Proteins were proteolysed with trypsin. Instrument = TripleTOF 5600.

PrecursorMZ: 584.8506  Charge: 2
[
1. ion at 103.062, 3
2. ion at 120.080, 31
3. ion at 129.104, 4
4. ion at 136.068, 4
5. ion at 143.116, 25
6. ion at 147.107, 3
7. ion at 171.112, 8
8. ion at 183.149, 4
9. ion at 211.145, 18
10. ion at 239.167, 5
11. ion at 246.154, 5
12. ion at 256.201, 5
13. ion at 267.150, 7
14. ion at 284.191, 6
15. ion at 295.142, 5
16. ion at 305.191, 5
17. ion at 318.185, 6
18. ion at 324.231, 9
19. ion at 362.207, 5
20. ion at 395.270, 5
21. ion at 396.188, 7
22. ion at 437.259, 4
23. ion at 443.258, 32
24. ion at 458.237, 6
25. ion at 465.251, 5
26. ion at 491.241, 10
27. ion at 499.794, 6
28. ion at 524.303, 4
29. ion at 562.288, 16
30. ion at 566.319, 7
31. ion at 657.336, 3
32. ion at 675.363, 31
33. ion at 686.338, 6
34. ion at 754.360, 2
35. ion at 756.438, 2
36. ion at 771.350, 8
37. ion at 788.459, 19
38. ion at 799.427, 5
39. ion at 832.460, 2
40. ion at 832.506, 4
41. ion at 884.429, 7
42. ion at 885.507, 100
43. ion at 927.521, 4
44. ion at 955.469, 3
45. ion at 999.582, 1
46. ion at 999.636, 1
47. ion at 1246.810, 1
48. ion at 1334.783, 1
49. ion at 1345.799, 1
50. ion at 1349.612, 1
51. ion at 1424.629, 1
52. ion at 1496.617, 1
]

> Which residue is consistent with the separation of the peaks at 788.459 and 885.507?
The peaks are 97.048 apart, matching proline (P) with residue mass 97.053.

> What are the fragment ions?
362.21 [y4]; 491.24 [y5 +E]; 562.29 [y6 +A]; 675.36 [y7 +L]; 788.46 [y8 +L]; 885.51 [y9 +P]; 443.26 [y9^2]; 499.79 [y10^2 +I]; 171.11 [b2 +GL]; 129.10 [y1-H2O]; 143.12 [a2]; 256.20 [a3]; 183.15 [IP-CO internal]; 211.15 [IP internal]; 324.23 [LIP internal]

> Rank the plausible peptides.
GLIPLLAEGSAK
Est. probability: 99%